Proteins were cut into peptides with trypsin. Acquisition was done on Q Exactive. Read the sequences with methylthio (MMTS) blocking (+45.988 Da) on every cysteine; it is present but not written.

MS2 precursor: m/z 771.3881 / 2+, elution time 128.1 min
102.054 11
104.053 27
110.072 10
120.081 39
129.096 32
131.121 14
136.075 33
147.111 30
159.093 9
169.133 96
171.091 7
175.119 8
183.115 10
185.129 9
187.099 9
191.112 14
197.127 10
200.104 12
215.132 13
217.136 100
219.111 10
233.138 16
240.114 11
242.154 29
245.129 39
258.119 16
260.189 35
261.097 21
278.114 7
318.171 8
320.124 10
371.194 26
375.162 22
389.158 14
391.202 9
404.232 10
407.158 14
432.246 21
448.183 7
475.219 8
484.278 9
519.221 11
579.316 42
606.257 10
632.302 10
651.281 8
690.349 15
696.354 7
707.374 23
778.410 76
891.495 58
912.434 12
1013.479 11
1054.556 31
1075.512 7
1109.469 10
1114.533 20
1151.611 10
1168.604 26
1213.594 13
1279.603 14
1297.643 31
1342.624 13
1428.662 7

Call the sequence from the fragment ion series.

The precursor at m/z 771.3881, charge 2+, has a neutral mass of 1540.762 Da.

y series read C-terminus first; origin at water plus a proton (19.018):
y1 147.111: +128.093 = K
y ion 432.246: +285.135 = possibly E + R, or V + W
y ion 579.316: +147.070 = F
y ion 707.374: +128.058 = Q
y ion 778.410: +71.036 = A
y ion 891.495: +113.085 = L/I
y ion 1054.556: +163.061 = Y
y ion 1168.604: +114.048 = N
y ion 1297.643: +129.039 = E
Interval from the last y ion to the full peptide (MH+): 244.13 = possibly F + P, or L/I + M

The b ions, taken from the N-terminus, build up from a proton (1.007):
b2 245.129: +244.122 = possibly F + P, or L/I + M
b ion 651.281: +406.152 = a stretch of undetermined residues

Putting the steps together: [244.122]ENYLAQF[285.135]K. This is not a full sequence. Leu and Ile weigh the same, so both are written L.

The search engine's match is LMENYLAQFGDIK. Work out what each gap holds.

LM accounts for the 244.122 gap (calc. 244.125).
GDI accounts for the 285.135 gap (calc. 285.132).
Calculated mass 1540.760 Da; observed 1540.762 Da.

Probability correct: 99%
What each peak is: [(102.054, "immonium E"), (104.053, "immonium M"), (120.081, "immonium F"), (136.075, "immonium Y"), (147.111, "y1"), (185.129, "internal LA"), (200.104, "internal AQ"), (217.136, "a2"), (245.129, "b2"), (278.114, "internal NY"), (320.124, "internal FGD"), (407.158, "internal ENY"), (432.246, "y4"), (448.183, "internal QFGD"), (579.316, "y5"), (651.281, "b5"), (690.349, "y6-NH3"), (707.374, "y6"), (778.410, "y7"), (891.495, "y8"), (1054.556, "y9"), (1168.604, "y10"), (1297.643, "y11")]